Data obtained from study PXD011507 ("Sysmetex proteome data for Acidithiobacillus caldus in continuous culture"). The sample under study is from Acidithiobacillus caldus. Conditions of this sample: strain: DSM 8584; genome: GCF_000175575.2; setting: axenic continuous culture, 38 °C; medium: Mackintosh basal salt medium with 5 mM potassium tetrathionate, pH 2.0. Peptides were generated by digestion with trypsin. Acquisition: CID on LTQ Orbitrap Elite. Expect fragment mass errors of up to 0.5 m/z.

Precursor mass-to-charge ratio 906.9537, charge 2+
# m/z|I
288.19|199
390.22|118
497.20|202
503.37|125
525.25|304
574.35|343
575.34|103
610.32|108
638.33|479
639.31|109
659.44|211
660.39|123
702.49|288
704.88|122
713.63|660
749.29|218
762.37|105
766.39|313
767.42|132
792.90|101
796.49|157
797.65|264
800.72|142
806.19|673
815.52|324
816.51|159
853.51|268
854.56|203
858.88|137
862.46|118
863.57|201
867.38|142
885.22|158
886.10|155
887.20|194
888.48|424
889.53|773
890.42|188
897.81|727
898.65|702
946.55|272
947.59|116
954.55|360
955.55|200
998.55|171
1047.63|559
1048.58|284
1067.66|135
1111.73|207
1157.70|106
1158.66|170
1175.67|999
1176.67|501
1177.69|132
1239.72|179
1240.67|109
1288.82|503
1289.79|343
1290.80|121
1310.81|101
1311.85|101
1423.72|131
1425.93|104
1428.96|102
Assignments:
| m/z | ion |
|---|---|
| 390.22 | y3 |
| 503.37 | y4 |
| 574.35 | y5 |
| 702.49 | y6 |
| 815.52 | y7 |
| 946.55 | y8 |
| 1047.63 | y9 |
| 1175.67 | y10 |
| 1288.82 | y11 |
| 1425.93 | y12 |
| 713.63 | y12^2+ |
| 806.19 | y14^2+ |
| 863.57 | y15^2+ |
| 525.25 | b5 |
| 638.33 | b6 |
| 766.39 | b7 |
| 867.38 | b8 |
| 998.55 | b9 |
| 1239.72 | b11 |
| 1310.81 | b12 |
| 1423.72 | b13 |
| 1157.70 | y10-18 |
| 1158.66 | y10-17 |
| 497.20 | a5 |
| 610.32 | a6 |
| 749.29 | b7-17 or y13^2+ |
| 897.81 | precursor-18^2+ |
| 575.34 | y5 iso1 |
| 639.31 | b6 iso1 |
| 767.42 | b7 iso1 |
| 816.51 | y7 iso1 |
| 947.59 | y8 iso1 |
| 1048.58 | y9 iso1 |
| 1176.67 | y10 iso1 |
| 1240.67 | b11 iso1 |
| 1289.79 | y11 iso1 |
| 1311.85 | b12 iso1 |
Best match: SDNAHLQTMLQALNTR 0.90
Modified residues: none; Elemental formula: C74H125N25O26S; Theoretical neutral mass: 1811.8948 Da; Mass error: -1.1 ppm; From protein: Pilus assembly protein FimV (BAE27_00580, A0A1E7YR21); Protein positions: 322-337; Organism: Acidithiobacillus caldus; Residues whose order the peaks leave open: N3-A4, N14-R16